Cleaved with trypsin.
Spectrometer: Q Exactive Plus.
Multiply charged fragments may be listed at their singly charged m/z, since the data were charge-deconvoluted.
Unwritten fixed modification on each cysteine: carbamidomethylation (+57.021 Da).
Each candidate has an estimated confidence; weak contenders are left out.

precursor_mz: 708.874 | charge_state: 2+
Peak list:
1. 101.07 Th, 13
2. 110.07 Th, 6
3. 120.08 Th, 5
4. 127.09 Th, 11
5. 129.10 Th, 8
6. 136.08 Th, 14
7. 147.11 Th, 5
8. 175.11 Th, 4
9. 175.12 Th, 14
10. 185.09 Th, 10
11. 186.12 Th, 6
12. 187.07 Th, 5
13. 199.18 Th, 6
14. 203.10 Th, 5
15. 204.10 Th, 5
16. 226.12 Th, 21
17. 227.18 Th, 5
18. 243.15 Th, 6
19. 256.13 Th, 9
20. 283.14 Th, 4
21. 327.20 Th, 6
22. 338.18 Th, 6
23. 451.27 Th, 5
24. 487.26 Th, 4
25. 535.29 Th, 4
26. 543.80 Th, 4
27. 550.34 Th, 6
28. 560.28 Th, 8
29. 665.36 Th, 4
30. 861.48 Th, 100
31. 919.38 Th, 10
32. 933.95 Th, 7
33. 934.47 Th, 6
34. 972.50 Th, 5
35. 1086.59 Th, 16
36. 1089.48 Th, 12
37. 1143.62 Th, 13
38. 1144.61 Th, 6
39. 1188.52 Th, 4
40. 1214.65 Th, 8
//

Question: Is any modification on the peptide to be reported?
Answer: No.

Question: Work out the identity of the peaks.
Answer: y1 +R = 175.12 | y2 +Y = 338.18 | y3 +I = 451.27 | y4 +V = 550.34 | y5 +D = 665.36 | y7 +PV = 861.48 | y9 +PQ = 1086.59 | y9++ = 543.80 | y10 +G = 1143.62 | y11 +A = 1214.65 | b2 +TT = 203.10 | y8-NH3 = 972.50 | y9-NH3++ = 535.29 | b2-H2O = 185.09 | b3-H2O = 256.13 | a2 = 175.11 | PQ internal = 226.12 | GPQ internal = 283.14 | imm Q = 101.07 | imm Y = 136.08

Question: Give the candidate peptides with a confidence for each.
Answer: TTAGPQPVDVIYR
Assignment confidence: confident, 99%

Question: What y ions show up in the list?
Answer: y1, y2, y3, y4, y5, y7, y9, y10 and y11.

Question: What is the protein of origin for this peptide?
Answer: Circularly permuted type 2 ATP-grasp protein (ALP65_01722, A0A069Q887), residues 258 to 270; it is shared, with other genes numbering 2.

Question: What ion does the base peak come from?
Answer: That's y7 at m/z 861.48, in other words the last 7 residues (PVDVIYR), charge 1+.